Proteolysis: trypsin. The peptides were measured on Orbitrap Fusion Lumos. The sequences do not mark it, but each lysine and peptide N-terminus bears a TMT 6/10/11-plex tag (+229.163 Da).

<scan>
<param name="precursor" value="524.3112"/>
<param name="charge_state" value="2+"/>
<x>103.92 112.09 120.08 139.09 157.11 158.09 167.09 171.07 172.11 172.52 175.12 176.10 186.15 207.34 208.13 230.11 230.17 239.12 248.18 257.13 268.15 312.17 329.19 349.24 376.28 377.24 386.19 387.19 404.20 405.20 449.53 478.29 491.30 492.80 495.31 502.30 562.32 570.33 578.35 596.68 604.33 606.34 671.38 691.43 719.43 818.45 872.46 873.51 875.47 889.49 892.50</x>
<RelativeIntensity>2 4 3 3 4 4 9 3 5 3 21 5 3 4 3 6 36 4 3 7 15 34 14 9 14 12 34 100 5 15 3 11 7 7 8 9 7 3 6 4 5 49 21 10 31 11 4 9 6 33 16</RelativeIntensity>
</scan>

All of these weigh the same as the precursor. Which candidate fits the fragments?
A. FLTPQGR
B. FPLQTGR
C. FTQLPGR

Pick C, FTQLPGR.

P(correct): 95%
Fragment ions:
immonium R-NH3 112.09
immonium F 120.08
y1-H2O+ 157.11
y1-NH3+ 158.09
y1+ 175.12
tag ion 230.17
y3-NH3+ 312.17
y3+ 329.19
a1+ 349.24
b1+ 377.24
b2+ 478.29
y5+ 570.33
a3+ 578.35
b3+ 606.34
y6+ 671.38
a4+ 691.43
b4+ 719.43
b6+ 873.51